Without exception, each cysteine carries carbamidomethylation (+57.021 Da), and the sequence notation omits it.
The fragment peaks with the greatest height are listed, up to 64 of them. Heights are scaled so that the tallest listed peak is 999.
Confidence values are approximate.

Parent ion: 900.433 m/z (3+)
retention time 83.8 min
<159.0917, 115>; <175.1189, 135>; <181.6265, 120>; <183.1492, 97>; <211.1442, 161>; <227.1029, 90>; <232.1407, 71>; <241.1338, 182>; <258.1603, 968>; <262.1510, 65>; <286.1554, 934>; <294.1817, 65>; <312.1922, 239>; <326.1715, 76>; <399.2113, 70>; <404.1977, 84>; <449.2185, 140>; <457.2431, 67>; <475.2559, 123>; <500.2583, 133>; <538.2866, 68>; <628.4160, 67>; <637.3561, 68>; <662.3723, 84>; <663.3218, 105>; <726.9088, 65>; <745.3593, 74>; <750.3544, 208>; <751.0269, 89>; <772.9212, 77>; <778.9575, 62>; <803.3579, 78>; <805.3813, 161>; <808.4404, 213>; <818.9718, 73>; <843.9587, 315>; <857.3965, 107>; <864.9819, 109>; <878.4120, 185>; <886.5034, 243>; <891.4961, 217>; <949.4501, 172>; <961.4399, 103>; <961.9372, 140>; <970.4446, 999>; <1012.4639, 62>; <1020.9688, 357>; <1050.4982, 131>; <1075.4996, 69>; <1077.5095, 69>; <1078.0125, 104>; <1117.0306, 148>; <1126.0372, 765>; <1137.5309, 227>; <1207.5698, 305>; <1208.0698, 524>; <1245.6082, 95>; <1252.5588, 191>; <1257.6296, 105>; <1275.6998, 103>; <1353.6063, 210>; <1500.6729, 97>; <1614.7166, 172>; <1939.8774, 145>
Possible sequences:
  WVYPLTPEVNFTDSTAQSYTHSR	confident, 99%
Theoretical neutral mass: 2698.2663 Da
Share of listed intensity explained: 78%
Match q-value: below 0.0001
Precursor neutral mass: 2698.277 Da
Stretches of unproven order: W1-V2, P7-E8
Assigned peaks: Imm-W 159.0917 | y1 175.1189 | int PL-CO 183.1492 | int PL 211.1442 | int PE 227.1029 | a2 258.1603 | y2 262.1510 | b2 286.1554 | int PLT-H2O 294.1817 | int PLT 312.1922 | int PEV 326.1715 | y3 399.2113 | b3 449.2185 | int YPLT 475.2559 | y4 500.2583 | int PLTPE 538.2866 | int PLTPEV 637.3561 | y5 663.3218 | y6 750.3544 | y20 3+ 751.0269 | y21 3+ 805.3813 | y15 2+ 857.3965 | y7 878.4120 | y8 949.4501 | y17-H2O 2+ 961.4399 | y17-NH3 2+ 961.9372 | y17 2+ 970.4446 | y18-NH3 2+ 1012.4639 | y18 2+ 1020.9688 | y9 1050.4982 | y19 2+ 1077.5095 | y19 2+ 13C 1078.0125 | y20-H2O 2+ 1117.0306 | y20 2+ 1126.0372 | y10 1137.5309 | y21 2+ 1207.5698 | y21 2+ 13C 1208.0698 | y11 1252.5588 | y12 1353.6063 | y13 1500.6729 | y14 1614.7166 | y17 1939.8774

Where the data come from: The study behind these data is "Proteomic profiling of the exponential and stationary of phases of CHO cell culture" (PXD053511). Taxonomy: Cricetulus griseus. The sample: strain: CHO-K1GS (non-antibody producing); material: cell pellet; medium: CD FortiCHO with 4 mM L-glutamine; treatment: cycloheximide before harvest; dose: 100 µg/ml for 5 min; time: 96 h (exponential phase). For digestion, trypsin was used. Acquisition details: instrument Orbitrap Eclipse, fragmentation HCD.